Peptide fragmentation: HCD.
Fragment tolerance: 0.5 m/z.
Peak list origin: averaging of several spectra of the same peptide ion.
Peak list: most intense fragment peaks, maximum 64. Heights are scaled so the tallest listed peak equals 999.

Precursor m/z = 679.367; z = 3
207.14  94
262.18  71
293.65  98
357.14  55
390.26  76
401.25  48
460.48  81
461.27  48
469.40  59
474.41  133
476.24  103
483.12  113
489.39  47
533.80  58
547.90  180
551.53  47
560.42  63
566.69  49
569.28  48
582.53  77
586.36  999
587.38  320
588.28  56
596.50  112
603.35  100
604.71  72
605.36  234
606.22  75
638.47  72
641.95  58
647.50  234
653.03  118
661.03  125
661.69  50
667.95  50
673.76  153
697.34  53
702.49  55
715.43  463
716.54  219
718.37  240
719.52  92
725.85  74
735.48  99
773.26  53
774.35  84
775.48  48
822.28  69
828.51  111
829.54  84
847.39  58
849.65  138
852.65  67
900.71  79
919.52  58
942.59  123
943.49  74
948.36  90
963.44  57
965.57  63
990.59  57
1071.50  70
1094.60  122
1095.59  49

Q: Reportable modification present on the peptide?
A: Yes. Modification entry: cyclisation to pyroglutamate on Q1 and a heavy SILAC label on L8.

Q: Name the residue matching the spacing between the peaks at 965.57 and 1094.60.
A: For a gap of 129.03, the match is glutamate (E), with residue mass 129.04.

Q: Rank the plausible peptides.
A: {"Q(pyro)VQHELKL(+6)ENIEPVQSR": "99%"}

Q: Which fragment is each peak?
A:
y2	262.18
y3	390.26
y4	489.39
y5	586.36
y5 2+	293.65
y6	715.43
y7	828.51
y8	942.59
y9	1071.50
y14 2+	849.65
b4	476.24
b6	718.37
b8	965.57
b8 2+	483.12
b9	1094.60
b9 2+	547.90
b12 2+	725.85
b13 2+	774.35
y6-H2O	697.34
b8-H2O 2+	474.41
prec-H2O 3+	673.76
y5 M+1	587.38
b6 M+1	719.52
y8 M+1	943.49
b9 M+1	1095.59

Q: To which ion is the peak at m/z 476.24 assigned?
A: The signal at m/z 476.24 is annotated b4: the first 4 residues (QVQH), charge 1+.

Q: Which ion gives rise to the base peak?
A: At m/z 586.36: y5, corresponding to the last 5 residues (PVQSR), charge 1+.

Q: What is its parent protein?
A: Ribosomal RNA small subunit methyltransferase G (rsmG, P0A6U5), residues 107 to 123.

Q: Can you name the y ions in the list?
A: y2, y3, y4, y5, y6, y7, y8, y9 and y14.